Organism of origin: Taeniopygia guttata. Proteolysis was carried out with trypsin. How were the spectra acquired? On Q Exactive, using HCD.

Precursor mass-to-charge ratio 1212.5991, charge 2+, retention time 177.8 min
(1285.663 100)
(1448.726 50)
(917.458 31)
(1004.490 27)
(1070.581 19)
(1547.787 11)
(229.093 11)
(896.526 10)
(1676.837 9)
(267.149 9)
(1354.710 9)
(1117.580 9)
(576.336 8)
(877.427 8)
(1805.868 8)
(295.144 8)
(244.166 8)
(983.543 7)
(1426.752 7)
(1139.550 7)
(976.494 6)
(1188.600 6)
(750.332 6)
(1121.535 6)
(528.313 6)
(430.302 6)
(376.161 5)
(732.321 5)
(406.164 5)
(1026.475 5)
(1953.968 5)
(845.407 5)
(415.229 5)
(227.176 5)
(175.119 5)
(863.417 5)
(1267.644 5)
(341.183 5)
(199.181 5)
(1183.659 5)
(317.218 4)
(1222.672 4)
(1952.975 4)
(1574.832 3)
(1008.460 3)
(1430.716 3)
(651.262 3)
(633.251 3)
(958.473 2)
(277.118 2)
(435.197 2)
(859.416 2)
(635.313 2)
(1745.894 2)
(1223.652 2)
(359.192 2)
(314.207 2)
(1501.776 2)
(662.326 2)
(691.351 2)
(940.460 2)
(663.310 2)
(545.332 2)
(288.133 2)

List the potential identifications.
LLSSAFEEVYPALSPEDQTSIK (strong, 90%)

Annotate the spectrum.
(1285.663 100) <y12+>
(1448.726 50) <y13+>
(917.458 31) <y8+>
(1004.490 27) <y9+>
(1070.581 19) <?>
(1547.787 11) <y14+>
(229.093 11) <?>
(896.526 10) <?>
(1676.837 9) <y15+>
(267.149 9) <?>
(1354.710 9) <?>
(1117.580 9) <y10+>
(576.336 8) <y5+>
(877.427 8) <b8+>
(1805.868 8) <y16+>
(295.144 8) <?>
(244.166 8) <?>
(983.543 7) <?>
(1426.752 7) <?>
(1139.550 7) <b10+>
(976.494 6) <b9+>
(1188.600 6) <y11+>
(750.332 6) <?>
(1121.535 6) <b10-H2O+>
(528.313 6) <?>
(430.302 6) <?>
(376.161 5) <?>
(732.321 5) <?>
(406.164 5) <?>
(1026.475 5) <?>
(1953.968 5) <y17+ M+1>
(845.407 5) <?>
(415.229 5) <?>
(227.176 5) <b2+>
(175.119 5) <?>
(863.417 5) <?>
(1267.644 5) <y12-H2O+>
(341.183 5) <?>
(199.181 5) <a2+>
(1183.659 5) <?>
(317.218 4) <?>
(1222.672 4) <?>
(1952.975 4) <y17+>
(1574.832 3) <?>
(1008.460 3) <?>
(1430.716 3) <y13-H2O+>
(651.262 3) <?>
(633.251 3) <?>
(958.473 2) <b9-H2O+>
(277.118 2) <int(FE)>
(435.197 2) <?>
(859.416 2) <b8-H2O+>
(635.313 2) <?>
(1745.894 2) <?>
(1223.652 2) <?>
(359.192 2) <int(LSSA)>
(314.207 2) <b3+>
(1501.776 2) <?>
(662.326 2) <?>
(691.351 2) <y6+>
(940.460 2) <?>
(663.310 2) <?>
(545.332 2) <?>
(288.133 2) <?>

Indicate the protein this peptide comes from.
Importin-5 (IPO5, A0A674GMR7), residues 67 to 88.

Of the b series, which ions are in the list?
b2, b3, b8, b9 and b10.

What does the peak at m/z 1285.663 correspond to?
The peak at m/z 1285.663 belongs to y12+, i.e. the last 12 residues (PALSPEDQTSIK), charge 1+.